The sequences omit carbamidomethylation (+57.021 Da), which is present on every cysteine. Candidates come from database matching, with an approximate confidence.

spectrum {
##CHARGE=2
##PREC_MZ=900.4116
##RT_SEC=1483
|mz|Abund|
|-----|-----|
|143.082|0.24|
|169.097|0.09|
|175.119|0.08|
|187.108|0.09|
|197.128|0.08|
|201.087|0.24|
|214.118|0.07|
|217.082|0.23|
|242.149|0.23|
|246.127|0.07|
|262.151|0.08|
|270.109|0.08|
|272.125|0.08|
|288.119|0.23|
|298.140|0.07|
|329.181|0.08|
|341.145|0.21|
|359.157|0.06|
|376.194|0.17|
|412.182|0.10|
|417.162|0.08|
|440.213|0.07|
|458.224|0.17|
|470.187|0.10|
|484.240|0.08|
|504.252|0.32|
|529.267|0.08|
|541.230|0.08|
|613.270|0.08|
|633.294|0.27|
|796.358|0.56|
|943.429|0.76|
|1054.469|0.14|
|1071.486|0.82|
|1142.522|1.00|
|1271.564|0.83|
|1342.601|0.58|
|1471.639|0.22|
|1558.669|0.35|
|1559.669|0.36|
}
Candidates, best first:
1. AAVSEAEAQFYEQNSR: 99%
Monoisotopic mass: 1798.8122 Da
Matched intensity: 88%
Bonds covered: 14 of 15
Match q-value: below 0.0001
From protein: Alpha-N-acetylglucosaminidase (Naglu, O88325)
Position in protein: 626-641
Observed mass: 1798.809 Da
Order taken from the database: none
Assignments:
m/z 143.082: b2
m/z 169.097: int. VS-H2O
m/z 175.119: y1
m/z 187.108: int. VS
m/z 201.087: int. EA
m/z 217.082: int. SE
m/z 242.149: b3
m/z 262.151: y2
m/z 270.109: int. SEA-H2O
m/z 272.125: int. AEA
m/z 288.119: int. SEA
m/z 329.181: b4
m/z 376.194: y3
m/z 417.162: int. SEAE
m/z 440.213: b5-H2O
m/z 458.224: b5
m/z 504.252: y4
m/z 529.267: b6
m/z 633.294: y5
m/z 796.358: y6
m/z 943.429: y7
m/z 1071.486: y8
m/z 1142.522: y9
m/z 1271.564: y10
m/z 1342.601: y11
m/z 1471.639: y12
m/z 1558.669: y13
m/z 1559.669: y13 iso1

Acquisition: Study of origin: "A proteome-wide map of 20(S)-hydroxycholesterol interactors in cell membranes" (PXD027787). Origin (species): Mus musculus. Sample conditions: strain: NIH3T3; material: cell lysate; extract: biotinylated 20(S)-hydroxycholesterol probe pulldown. Cleaved with trypsin. Tandem mass spectra were obtained by HCD.